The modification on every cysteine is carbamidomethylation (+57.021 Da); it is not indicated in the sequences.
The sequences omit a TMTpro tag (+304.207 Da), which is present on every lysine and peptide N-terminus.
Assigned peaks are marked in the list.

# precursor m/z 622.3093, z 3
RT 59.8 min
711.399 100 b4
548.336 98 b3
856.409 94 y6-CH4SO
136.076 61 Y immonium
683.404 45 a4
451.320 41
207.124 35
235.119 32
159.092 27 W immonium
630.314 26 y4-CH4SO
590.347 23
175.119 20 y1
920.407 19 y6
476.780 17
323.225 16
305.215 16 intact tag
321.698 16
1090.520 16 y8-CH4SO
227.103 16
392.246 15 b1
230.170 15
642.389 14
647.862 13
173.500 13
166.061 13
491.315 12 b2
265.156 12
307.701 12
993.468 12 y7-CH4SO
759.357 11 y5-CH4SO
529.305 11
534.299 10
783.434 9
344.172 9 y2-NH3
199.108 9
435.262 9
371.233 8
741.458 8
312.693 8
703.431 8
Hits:
* SVGYPHPEWM[+15.9949]WR, 99%
Share of listed intensity explained: 61%
Cleavages seen: 6 of 11
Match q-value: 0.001
Protein match: Neuroplastin (Nptn, P97546)
Protein positions: 260-271
Protein's organism: Rattus norvegicus
Order not shown by the fragments: P5-H6, P7-W11

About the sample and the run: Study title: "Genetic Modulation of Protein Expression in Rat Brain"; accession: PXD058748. Source species: Rattus norvegicus. Protease for the digest: trypsin. Note that the data were acquired on Orbitrap Fusion with HCD fragmentation.